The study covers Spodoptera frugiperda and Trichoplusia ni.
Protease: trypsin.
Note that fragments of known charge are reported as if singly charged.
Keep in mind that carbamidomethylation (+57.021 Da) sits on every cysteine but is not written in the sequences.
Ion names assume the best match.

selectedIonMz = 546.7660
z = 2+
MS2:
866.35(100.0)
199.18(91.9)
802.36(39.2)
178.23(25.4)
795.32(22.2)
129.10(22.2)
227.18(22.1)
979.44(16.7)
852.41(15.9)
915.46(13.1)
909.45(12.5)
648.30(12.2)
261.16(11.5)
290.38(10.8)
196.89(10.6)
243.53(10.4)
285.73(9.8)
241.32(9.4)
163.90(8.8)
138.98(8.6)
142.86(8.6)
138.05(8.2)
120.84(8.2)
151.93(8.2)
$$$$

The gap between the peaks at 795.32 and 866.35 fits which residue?
Here the gap is 71.03, a match for alanine (A) with its residue mass of 71.04.

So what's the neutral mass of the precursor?
Computed: 1091.517 Da. Method: (m/z − 1.00728) × 2.

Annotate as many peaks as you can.
129.10 -> y_1-H2O; 199.18 -> a_2; 227.18 -> b_2; 261.16 -> y_2; 795.32 -> y_6; 802.36 -> y_7-CH4SO; 866.35 -> y_7; 979.44 -> y_8

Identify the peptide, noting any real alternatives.
#1 LLAM[Oxidation]EEENK	99%

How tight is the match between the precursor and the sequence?
Referenced to the computed m/z of 546.7657, the error is +0.5 ppm.

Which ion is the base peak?
m/z 866.35 corresponds to y_7, i.e. the last 7 residues (AMEEENK), charge 1+.